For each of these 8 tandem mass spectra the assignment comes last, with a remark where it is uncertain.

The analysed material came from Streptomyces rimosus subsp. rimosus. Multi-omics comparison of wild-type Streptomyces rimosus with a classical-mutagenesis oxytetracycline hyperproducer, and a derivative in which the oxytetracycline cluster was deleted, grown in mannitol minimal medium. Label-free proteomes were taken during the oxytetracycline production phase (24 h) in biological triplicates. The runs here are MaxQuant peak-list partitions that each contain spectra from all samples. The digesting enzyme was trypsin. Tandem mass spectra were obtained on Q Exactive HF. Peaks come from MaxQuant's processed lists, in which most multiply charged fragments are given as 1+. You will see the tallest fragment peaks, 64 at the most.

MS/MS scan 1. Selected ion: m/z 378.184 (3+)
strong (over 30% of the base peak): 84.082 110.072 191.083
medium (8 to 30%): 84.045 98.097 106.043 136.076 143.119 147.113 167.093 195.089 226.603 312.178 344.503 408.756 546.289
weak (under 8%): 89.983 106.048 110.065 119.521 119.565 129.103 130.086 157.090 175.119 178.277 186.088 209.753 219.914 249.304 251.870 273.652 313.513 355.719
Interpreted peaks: none made
Matches: unknown
Measured neutral mass: 1131.530 Da

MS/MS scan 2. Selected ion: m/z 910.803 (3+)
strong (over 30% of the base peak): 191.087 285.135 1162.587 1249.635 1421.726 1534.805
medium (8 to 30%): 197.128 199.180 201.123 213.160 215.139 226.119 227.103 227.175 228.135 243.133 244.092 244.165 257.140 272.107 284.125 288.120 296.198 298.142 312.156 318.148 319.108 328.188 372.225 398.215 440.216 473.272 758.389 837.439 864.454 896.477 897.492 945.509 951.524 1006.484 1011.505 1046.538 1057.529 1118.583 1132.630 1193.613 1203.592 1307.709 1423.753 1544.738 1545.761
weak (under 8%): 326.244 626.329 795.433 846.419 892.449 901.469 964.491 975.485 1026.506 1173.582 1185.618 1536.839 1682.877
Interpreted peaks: none made
Matches: no peptide assigned
Measured neutral mass: 2729.387 Da

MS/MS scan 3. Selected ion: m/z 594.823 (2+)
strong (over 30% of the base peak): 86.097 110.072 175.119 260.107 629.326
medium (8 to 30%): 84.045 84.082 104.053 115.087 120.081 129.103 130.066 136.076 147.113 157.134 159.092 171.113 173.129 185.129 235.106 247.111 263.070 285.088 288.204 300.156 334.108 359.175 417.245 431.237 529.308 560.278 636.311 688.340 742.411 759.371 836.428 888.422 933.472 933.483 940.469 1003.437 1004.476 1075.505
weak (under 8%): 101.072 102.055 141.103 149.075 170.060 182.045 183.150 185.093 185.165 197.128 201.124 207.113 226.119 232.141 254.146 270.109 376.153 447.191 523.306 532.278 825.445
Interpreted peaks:
175.119 → y1+ +R
636.311 → y6+
836.428 → y8+ +SL
933.483 → y9+ +P
185.129 → b2+ +LA
157.134 → a2+
86.097 → immonium L/I
120.081 → immonium F
Matches:
1. LAAPSLGFDAAR - fair
Measured neutral mass: 1187.631 Da

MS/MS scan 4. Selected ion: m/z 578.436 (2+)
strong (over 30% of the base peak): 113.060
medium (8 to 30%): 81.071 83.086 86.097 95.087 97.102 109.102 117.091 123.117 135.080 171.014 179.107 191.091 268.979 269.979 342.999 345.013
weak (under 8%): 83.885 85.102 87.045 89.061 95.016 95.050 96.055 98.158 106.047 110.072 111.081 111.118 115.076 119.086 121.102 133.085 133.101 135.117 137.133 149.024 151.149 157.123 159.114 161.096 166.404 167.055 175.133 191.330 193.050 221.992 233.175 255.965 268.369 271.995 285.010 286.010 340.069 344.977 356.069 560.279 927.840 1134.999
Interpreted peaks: none made
Matches: none found
Measured neutral mass: 1154.857 Da

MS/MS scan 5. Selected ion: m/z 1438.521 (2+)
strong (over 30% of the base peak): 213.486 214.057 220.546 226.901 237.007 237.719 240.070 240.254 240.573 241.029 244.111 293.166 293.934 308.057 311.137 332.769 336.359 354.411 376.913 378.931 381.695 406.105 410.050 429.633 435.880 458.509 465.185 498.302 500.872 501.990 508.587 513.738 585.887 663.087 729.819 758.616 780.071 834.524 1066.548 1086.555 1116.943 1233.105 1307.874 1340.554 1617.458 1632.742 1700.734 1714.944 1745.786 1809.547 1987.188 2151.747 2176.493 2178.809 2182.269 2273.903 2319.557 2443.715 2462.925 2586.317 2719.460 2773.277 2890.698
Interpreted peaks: none made
Matches: unidentified
Measured neutral mass: 2875.027 Da

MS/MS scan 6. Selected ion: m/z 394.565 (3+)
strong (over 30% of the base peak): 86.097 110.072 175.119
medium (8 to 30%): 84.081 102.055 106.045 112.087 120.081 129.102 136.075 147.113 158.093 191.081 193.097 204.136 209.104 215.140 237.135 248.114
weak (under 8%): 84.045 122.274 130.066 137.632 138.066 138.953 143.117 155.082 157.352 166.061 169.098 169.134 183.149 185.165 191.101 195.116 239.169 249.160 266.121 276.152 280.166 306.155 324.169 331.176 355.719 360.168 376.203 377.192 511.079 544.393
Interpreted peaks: none made
Matches: none found
Measured neutral mass: 1180.673 Da

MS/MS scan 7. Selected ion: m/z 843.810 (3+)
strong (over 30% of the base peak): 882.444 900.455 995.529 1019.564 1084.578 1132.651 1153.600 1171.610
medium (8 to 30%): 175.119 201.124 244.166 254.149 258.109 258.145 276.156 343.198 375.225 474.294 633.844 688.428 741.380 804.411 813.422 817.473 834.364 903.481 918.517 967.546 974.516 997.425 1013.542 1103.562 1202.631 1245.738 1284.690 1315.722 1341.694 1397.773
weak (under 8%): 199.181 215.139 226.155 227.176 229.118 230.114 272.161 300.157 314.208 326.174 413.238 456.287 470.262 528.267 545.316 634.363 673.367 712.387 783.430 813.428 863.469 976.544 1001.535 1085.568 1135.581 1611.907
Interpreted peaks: none made
Matches: unassigned
Measured neutral mass: 2528.408 Da

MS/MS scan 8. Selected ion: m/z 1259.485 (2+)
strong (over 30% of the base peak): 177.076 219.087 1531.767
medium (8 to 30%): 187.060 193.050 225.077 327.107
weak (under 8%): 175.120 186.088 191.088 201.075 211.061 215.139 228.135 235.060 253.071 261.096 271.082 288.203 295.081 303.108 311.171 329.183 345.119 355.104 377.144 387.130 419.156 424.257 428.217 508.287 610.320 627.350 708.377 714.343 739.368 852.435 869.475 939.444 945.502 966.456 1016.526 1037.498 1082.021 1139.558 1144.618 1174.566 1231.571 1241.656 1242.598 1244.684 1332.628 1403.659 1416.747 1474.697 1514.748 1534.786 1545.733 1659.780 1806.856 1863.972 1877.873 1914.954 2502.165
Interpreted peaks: none made
Matches: no peptide assigned
Measured neutral mass: 2516.955 Da